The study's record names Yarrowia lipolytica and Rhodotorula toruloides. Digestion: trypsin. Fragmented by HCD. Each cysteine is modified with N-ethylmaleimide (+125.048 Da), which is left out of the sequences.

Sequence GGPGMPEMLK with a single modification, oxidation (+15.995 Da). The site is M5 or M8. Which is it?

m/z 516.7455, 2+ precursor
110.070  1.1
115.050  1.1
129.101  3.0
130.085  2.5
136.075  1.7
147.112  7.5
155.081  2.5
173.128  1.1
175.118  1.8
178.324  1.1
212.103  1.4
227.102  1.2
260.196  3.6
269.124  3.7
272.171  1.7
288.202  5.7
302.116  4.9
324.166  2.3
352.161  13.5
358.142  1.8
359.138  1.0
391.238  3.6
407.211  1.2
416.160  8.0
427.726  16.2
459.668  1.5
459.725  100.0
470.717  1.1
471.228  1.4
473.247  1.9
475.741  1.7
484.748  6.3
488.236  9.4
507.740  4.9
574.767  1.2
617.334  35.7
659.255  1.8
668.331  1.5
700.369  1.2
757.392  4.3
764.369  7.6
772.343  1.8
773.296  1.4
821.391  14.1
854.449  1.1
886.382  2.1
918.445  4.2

y3+ at 391.238, b5+ at 416.160 and y5+ at 617.334 will fit M5 but will not fit M8. The peptide is GGPGM[Oxidation]PEMLK; the site is M5.

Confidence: confident
Peak labels: 147.112 -> y1+, 260.196 -> y2+, 391.238 -> y3+, 617.334 -> y5+, 764.369 -> y6+, 821.391 -> y7+, 918.445 -> y8+, 459.725 -> y8++, 488.236 -> y9++, 115.050 -> b2+, 212.103 -> b3+, 269.124 -> b4+, 416.160 -> b5+, 773.296 -> b8+, 886.382 -> b9+, 129.101 -> y1-H2O+, 130.085 -> y1-NH3+, 700.369 -> y6-CH4SO+, 757.392 -> y7-CH4SO+, 854.449 -> y8-CH4SO+, 427.726 -> y8-CH4SO++, 352.161 -> b5-CH4SO+, 484.748 -> parent-CH4SO++, 507.740 -> parent-H2O++, 155.081 -> int. GP, 227.102 -> int. PE, 302.116 -> int. PGM[Oxidation], 358.142 -> int. PEM, 359.138 -> int. GPGM[Oxidation], 471.228 -> int. PEML, 659.255 -> int. PGM[Oxidation]PEM